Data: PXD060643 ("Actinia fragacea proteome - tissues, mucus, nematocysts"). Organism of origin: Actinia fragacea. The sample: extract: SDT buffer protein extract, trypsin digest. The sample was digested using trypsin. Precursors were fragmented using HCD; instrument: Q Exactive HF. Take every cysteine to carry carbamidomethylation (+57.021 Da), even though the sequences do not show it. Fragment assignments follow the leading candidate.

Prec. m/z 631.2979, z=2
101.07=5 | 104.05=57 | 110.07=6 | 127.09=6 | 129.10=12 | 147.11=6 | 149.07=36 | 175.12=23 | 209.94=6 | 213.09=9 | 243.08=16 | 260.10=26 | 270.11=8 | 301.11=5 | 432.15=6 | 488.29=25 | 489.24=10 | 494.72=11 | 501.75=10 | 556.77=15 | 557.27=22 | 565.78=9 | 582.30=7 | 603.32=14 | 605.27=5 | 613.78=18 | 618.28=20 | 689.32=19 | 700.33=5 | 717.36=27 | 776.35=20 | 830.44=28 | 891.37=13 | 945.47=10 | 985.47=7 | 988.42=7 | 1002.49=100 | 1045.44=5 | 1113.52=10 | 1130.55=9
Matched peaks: y1 175.12 | y4 488.29 | y5 603.32 | y6 717.36 | y7 830.44 | y8 945.47 | y9 1002.49 | y9(2+) 501.75 | y10 1130.55 | y10(2+) 565.78 | b2 260.10 | b4 432.15 | y6-17 700.33 | y9-17 985.47 | y10-17 1113.52 | y10-18(2+) 556.77 | y10-17(2+) 557.27 | b2-17 243.08 | internal QGD 301.11 | imm(Q) 101.07 | imm(M) 104.05
Peptide matches:
* MQGDLNDANKR [0.99]
Molecular formula: C49H84N18O19S | Share of listed intensity explained: 66% | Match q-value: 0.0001 | Protein match: Major antigen-like (LOC116302485, A0A6P8ILG1) | Protein positions: 617-627 | Precursor neutral mass: 1260.581 Da | Termini: one end was not made by the enzyme | Order not fixed by the main ion series: A8-K10